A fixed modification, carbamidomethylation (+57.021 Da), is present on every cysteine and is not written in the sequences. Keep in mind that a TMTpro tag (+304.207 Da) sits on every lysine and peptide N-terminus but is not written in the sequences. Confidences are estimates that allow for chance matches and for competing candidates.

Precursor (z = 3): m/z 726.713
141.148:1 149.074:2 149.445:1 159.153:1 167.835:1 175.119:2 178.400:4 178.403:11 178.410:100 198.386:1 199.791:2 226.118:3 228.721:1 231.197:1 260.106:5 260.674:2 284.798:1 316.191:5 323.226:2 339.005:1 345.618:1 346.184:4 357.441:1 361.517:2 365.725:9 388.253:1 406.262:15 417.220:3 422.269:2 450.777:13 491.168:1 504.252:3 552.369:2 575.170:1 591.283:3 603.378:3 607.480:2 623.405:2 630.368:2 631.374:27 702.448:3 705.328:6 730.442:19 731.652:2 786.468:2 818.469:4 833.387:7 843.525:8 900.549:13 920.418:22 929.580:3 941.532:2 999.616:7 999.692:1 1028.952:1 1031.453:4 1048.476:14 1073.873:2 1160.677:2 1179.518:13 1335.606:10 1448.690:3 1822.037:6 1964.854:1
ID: TPQVIGVMQSQNSSAGNR
Probability: 99%
Theoretical neutral mass: 2177.1184 Da
Explained intensity: 49%
From protein: Cleavage and polyadenylation specificity factor subunit 4 (CPSF4, O95639)
Protein's organism: Homo sapiens
Fragment annotation: 175.12 = y(1), 226.12 = internal PQ, 260.11 = internal MQ, 346.18 = y(3), 406.26 = b(1), 417.22 = y(4), 504.25 = y(5), 591.28 = y(6), 603.38 = a(3), 631.37 = b(3), 702.45 = a(4), 705.33 = y(7), 730.44 = b(4), 833.39 = y(8), 843.53 = b(5), 900.55 = b(6), 920.42 = y(9), 999.62 = b(7), 1031.45 = y(10)-17, 1048.48 = y(10), 1179.52 = y(11), 1335.61 = y(13), 1448.69 = y(14)

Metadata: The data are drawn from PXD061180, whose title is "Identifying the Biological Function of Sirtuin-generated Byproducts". The sample is from Homo sapiens. Conditions of this sample: strain: HCT116; material: cell lysate; extract: soluble fraction after 48-58 °C heat gradient; multiplexed treatments: water control, O-acetyl-ADP-ribose, ADP-ribose, nicotinamide, NAD, AMP (1 mM each). The proteins were cleaved with trypsin. Mass spectrometer: Orbitrap Fusion Lumos. Fragmentation method: HCD.